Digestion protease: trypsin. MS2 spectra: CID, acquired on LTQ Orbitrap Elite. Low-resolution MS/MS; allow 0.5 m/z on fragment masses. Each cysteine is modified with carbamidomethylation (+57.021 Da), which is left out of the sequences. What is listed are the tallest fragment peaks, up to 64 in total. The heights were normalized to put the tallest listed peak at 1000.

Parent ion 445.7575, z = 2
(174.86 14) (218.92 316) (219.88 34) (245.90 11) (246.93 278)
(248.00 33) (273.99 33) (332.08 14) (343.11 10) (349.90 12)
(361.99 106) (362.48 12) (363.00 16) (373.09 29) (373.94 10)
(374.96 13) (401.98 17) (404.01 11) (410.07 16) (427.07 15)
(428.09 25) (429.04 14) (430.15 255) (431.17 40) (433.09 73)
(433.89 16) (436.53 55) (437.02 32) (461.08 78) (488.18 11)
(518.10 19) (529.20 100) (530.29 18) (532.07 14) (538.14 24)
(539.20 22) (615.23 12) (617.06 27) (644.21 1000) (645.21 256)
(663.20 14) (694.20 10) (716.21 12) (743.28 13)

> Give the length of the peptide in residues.
A total of 8 residues.

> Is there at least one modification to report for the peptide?
No.

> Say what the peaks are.
218.92: a2+
246.93: b2+
273.99: y2+
361.99: b3+
373.09: y3+
373.94: y3+ 13C
430.15: y4+
431.17: y4+ 13C
433.09: a4+
436.53: precursor-H2O++
461.08: b4+
529.20: y5+
530.29: y5+ 13C
617.06: b6+
644.21: y6+
645.21: y6+ 13C

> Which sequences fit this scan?
FVDVGVVR [secure]

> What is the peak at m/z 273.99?
m/z 273.99 = y2+; the last 2 residues (VR), charge 1+.